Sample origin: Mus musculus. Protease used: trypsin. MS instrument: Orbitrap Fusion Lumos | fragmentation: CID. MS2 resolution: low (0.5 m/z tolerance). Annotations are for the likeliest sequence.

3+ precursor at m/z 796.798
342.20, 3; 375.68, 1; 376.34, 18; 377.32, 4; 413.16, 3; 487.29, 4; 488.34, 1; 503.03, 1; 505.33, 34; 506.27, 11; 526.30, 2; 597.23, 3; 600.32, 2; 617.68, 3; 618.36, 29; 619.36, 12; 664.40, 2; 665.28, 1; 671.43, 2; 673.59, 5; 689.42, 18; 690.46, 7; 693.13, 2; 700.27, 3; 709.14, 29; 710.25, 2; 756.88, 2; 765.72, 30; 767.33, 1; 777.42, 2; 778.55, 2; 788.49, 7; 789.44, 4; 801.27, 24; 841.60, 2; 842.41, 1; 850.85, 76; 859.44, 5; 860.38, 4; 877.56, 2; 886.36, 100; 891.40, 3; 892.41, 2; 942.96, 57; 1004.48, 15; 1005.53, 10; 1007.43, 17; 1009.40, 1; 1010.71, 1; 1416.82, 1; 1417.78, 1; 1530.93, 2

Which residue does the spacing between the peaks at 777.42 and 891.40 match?
For a gap of 113.98, the match is asparagine (N), with residue mass 114.04.

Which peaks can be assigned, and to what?
376.34 = y1 | 377.32 = y1 M+1 | 487.29 = y2-H2O | 488.34 = y2-H2O M+1 | 505.33 = y2 | 506.27 = y2 M+1 | 600.32 = y3-H2O | 618.36 = y3 | 619.36 = y3 M+1 | 664.40 = b4 | 665.28 = b4 M+1 | 673.59 = b10^2 | 689.42 = y4 | 690.46 = y4 M+1 | 709.14 = b11^2 | 765.72 = b12^2 | 777.42 = b5 | 788.49 = y5 | 789.44 = y5 M+1 | 801.27 = b13^2 | 850.85 = b14^2 | 859.44 = y6 | 860.38 = y6 M+1 | 886.36 = b15^2 | 891.40 = b6 | 892.41 = b6 M+1 | 942.96 = b16^2 | 1004.48 = b7 | 1005.53 = b7 M+1 | 1007.43 = b17^2 | 1416.82 = b11

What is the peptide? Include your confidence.
[+229.1629]-SSFLLNLPEDAIAVAIEK[+229.1629]
Estimated confidence: 99%
Lower-ranked matches: none in contention

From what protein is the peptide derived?
Carboxylesterase 1E (Ces1e, Q64176), residues 384 to 401.

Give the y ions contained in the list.
y1, y2, y3, y4, y5 and y6.